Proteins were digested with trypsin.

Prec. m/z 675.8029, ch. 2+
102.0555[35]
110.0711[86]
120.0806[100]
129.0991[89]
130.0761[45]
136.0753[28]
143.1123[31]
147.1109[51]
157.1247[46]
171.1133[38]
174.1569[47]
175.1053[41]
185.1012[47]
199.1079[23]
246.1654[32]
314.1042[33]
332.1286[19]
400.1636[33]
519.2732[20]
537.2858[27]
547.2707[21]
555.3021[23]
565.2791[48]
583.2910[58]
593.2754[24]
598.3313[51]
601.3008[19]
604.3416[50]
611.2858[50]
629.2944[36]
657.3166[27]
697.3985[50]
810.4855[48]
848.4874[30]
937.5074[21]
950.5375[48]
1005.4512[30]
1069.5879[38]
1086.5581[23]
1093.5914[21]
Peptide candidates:
1. DSEFVEHLNNF 0.60
Peak annotations: 314.1042 = b3-H2O+; 102.0555 = immonium E; 110.0711 = immonium H; 120.0806 = immonium F